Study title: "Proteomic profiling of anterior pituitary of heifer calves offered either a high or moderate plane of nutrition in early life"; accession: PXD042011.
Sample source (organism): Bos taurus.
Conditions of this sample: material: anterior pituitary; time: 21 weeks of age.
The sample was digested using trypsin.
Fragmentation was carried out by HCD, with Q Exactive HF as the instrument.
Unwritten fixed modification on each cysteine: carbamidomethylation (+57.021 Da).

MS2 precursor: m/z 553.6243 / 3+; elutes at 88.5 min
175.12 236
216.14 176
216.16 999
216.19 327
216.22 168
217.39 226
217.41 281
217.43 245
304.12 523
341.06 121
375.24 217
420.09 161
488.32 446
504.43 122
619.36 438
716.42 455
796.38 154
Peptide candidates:
1) KYFEIDFPMIVTR - 0.99
PTMs: none
Molecular formula: C79H119N17O20S
Theoretical neutral mass: 1657.8538 Da
Explained intensity: 37%
Backbone bonds with an ion: 6 of 12
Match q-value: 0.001
Protein match: Leucine carboxyl methyltransferase 1 (LCMT1, Q3T0H0)
Protein's organism: Bos taurus
Observed mass: 1657.851 Da
Explained peaks:
y6: 716.42
y4: 488.32
y5: 619.36
y1: 175.12
y3: 375.24
b6: 796.38